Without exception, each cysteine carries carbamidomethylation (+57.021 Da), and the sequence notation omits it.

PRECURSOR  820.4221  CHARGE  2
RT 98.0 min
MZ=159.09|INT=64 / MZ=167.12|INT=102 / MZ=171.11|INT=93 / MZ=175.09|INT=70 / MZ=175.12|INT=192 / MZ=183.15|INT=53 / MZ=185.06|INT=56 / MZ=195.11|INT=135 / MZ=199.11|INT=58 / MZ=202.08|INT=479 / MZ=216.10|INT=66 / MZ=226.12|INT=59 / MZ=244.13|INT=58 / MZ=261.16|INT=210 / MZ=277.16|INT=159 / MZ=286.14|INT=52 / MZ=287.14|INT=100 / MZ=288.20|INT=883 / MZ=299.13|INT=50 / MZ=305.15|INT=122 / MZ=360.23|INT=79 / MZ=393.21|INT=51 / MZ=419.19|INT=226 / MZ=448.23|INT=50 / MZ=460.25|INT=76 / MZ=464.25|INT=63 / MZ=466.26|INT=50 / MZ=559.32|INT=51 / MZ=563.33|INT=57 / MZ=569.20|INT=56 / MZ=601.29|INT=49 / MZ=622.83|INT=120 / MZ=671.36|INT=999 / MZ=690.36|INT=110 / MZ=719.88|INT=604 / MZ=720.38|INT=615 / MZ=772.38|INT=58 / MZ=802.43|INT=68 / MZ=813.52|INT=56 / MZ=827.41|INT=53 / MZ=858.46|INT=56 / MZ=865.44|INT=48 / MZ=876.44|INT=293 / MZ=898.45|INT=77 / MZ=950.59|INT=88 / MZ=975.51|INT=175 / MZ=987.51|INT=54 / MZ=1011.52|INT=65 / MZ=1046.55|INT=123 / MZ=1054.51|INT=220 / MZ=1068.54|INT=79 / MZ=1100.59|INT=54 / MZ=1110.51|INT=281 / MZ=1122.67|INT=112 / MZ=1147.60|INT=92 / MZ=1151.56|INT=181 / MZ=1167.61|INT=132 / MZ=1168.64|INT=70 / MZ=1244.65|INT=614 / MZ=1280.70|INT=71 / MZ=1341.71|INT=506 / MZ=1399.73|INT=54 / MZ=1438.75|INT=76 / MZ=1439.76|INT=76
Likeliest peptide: SNPPPTAVWMVGDIR (99%)
Precursor error: +6.6 ppm
Cleavages seen: 12 of 14
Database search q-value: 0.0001
Stretches of unproven order: S1-N2, G12-D13
Peak assignments:
y12(2+) 671.36
y2 288.20
y13(2+) M+1 720.38
y11 1244.65
y13(2+) 719.88
y12 1341.71
b2 202.08
y7 876.44
y1 175.12
y8 975.51
int PP 195.11
y9 1046.55
y11(2+) 622.83
y6 690.36
int PP-CO 167.12
int AV 171.11
y10 1147.60
y13 1438.75
y4 460.25
imm(W) 159.09
int PPPTA 464.25
int PT 199.11
b2-NH3 185.06
int GDI 286.14
y5 559.32
int PPPT 393.21
b3 299.13

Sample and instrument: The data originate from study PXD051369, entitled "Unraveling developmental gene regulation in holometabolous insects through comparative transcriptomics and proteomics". The sample analysed here came from Bombyx mori. Experimental condition: material: whole animal; time: pupa, day 3 post-pupation; stage: pupa. The digest was prepared with trypsin. Spectra from Orbitrap Exploris 480, fragmentation method HCD.